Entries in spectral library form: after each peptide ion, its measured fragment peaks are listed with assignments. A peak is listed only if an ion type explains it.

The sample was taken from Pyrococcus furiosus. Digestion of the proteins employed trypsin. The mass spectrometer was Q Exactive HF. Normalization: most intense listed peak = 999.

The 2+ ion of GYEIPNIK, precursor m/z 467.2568
129.102[50] (y1-H2O)
136.076[712] (Imm-Y)
147.113[25] (y1)
193.097[999] (a2)
203.082[22] (b2-H2O)
212.103[268] (PN internal)
221.092[203] (b2)
260.196[53] (y2)
325.187[157] (IPN internal)
374.237[24] (y3)
471.293[559] (y4)
584.370[35] (y5)
P(correct): 99%

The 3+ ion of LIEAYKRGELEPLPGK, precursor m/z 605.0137
129.102[548] (y1-H2O)
136.076[83] (Imm-Y)
147.113[211] (y1)
186.125[42] (y2-H2O)
199.181[751] (a2)
204.135[266] (y2)
227.176[126] (b2)
283.175[96] (y3-H2O)
301.187[999] (y3)
356.218[24] (b3)
511.325[67] (y5)
693.881[21] (y12^2)
700.387[52] (b12^2)
729.408[64] (y13^2)
756.923[18] (b13^2)
785.426[19] (y14-NH3^2)
793.927[206] (y14^2)
850.480[23] (y15^2)
P(correct): 99%

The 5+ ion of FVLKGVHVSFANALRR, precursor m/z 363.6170
110.072[121] (Imm-H)
112.087[28] (Imm-R-NH3)
120.081[999] (Imm-F)
175.119[104] (y1)
207.113[27] (SF-CO internal)
219.149[168] (a2)
235.109[14] (SF internal)
237.135[15] (VH internal)
247.144[23] (b2)
314.193[18] (y2-NH3)
315.194[60] (y5^2)
350.713[104] (y6^2)
390.887[100] (y10^3)
424.248[89] (y7^2)
427.278[16] (y3-NH3)
459.257[14] (y8-NH3^2)
467.764[211] (y8^2)
484.283[18] (b9^2)
485.613[72] (y13^3)
517.298[146] (y9^2)
577.317[16] (y10-NH3^2)
585.826[66] (y10^2)
P(correct): 99%